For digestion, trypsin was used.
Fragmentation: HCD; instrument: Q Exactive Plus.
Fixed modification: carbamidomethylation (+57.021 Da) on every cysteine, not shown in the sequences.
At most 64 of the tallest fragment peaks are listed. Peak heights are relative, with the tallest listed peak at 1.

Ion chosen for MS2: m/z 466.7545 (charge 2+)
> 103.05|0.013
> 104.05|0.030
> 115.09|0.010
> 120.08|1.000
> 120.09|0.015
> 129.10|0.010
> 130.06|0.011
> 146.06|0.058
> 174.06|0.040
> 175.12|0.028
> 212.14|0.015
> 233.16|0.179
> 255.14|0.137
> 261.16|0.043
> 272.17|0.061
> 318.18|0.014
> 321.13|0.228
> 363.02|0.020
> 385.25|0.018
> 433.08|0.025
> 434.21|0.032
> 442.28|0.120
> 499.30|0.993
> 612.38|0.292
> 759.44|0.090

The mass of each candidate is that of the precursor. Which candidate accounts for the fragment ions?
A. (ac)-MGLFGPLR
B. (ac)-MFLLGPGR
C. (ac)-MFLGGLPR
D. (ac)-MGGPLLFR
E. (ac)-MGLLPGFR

Answer: C

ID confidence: 99%
Fragment annotation:
  175.12 y1 +R
  272.17 y2 +P
  385.25 y3 +L
  442.28 y4 +G
  499.30 y5 +G
  612.38 y6 +L
  759.44 y7 +F
  174.06 b1 +(ac)-M
  321.13 b2 +F
  434.21 b3 +L
  255.14 y2-NH3
  146.06 a1
  233.16 internal FL-CO
  261.16 internal FL
  318.18 internal FLG
  104.05 imm. M
  120.08 imm. F